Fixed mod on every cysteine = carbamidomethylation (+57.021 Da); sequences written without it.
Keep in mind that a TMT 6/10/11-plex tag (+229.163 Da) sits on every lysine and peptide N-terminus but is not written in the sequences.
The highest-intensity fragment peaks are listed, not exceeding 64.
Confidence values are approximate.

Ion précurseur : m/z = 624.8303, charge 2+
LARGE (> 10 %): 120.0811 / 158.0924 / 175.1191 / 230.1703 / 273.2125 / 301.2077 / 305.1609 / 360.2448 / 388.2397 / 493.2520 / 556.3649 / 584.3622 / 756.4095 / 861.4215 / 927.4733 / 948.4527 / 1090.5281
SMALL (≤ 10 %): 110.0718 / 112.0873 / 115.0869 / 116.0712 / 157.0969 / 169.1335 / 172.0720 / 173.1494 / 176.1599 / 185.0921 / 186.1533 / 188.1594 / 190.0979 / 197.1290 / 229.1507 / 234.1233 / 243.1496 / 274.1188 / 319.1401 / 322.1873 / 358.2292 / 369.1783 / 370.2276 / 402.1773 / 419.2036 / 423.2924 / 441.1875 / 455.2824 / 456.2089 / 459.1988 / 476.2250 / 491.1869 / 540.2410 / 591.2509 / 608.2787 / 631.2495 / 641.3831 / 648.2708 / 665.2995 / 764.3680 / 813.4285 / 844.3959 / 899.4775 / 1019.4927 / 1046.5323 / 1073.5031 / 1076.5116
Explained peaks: 175.1191 -> y1+ +R, 322.1873 -> y2+ +F, 493.2520 -> y4+ +GN, 608.2787 -> y5+ +D, 665.2995 -> y6+ +G, 764.3680 -> y7+ +V, 861.4215 -> y8+ +P, 948.4527 -> y9+ +S, 301.2077 -> b1+ +A, 388.2397 -> b2+ +S, 584.3622 -> b4+ +PV, 641.3831 -> b5+ +G, 756.4095 -> b6+ +D, 813.4285 -> b7+ +G, 927.4733 -> b8+ +N, 158.0924 -> y1-NH3+, 305.1609 -> y2-NH3+, 419.2036 -> y3-NH3+, 476.2250 -> y4-NH3+, 591.2509 -> y5-NH3+, 648.2708 -> y6-NH3+, 844.3959 -> y8-NH3+, 370.2276 -> b2-H2O+, 273.2125 -> a1+, 360.2448 -> a2+, 556.3649 -> a4+, 899.4775 -> a8+, 157.0969 -> int. VG, 169.1335 -> int. PV-CO, 172.0720 -> int. GN, 185.0921 -> int. SP, 197.1290 -> int. PV, 319.1401 -> int. GNF, 369.1783 -> int. PVGD, 540.2410 -> int. PVGDGN, 112.0873 -> immonium R-NH3, 120.0811 -> immonium F, 230.1703 -> tag ion
Proposed peptides:
1) ASPVGDGNFR, probability 99%
Elemental formula: C51[13C]4H86N15[15N]O17 | Mass error: -0.1 ppm | Backbone bonds with an ion: 9 of 9

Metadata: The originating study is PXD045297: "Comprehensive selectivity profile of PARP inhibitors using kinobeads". Sample: Homo sapiens. Kinobeads competition pull-down with PARP inhibitors (olaparib, talazoparib, niraparib) in a lysate mix of human cell lines and placenta, in a 9-point dose-response with TMT quantification. The aim is to find kinase off-targets of each inhibitor. Conditions of this sample: material: lysate mix of HEK293, K-562, HepG2 cells and placenta; method: kinobeads pull-down, TMT labelled. The proteins were cleaved with trypsin.